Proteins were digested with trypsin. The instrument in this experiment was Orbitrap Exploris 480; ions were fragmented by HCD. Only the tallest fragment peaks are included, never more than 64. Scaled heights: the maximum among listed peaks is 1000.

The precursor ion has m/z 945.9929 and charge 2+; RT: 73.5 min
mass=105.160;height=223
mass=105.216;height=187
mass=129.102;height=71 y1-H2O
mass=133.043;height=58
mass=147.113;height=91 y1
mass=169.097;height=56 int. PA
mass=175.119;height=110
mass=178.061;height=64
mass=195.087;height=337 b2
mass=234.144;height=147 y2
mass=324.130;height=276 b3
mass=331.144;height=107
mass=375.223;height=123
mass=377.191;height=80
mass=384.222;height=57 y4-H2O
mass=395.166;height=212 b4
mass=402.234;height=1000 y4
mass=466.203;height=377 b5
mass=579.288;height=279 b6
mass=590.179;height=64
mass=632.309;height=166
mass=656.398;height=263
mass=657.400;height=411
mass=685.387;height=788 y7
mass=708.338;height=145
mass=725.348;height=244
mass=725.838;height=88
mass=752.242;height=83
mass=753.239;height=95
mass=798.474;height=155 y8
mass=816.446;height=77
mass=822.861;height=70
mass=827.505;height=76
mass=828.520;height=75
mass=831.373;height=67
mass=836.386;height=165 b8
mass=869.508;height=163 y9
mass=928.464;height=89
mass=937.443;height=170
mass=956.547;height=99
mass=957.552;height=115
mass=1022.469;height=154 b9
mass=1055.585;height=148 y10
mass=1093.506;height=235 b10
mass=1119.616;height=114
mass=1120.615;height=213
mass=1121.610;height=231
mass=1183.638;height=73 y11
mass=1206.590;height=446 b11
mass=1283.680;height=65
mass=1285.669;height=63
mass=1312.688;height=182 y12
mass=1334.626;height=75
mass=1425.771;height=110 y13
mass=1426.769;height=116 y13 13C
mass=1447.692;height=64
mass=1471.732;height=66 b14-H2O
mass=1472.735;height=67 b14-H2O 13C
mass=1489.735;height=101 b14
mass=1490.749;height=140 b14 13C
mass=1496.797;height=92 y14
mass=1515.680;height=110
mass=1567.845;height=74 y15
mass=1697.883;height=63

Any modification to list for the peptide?
No, none to report.

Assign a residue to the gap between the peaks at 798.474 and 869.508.
Subtraction gives 71.034, which matches the residue mass of alanine (A) (71.037).

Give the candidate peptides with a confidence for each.
- GHEAAIEQWALPSVPASK - secure

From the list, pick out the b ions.
b2, b3, b4, b5, b6, b8, b9, b10, b11 and b14.

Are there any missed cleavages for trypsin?
None present.

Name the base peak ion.
Peak m/z 402.234 -> y4: the last 4 residues (PASK), charge 1+.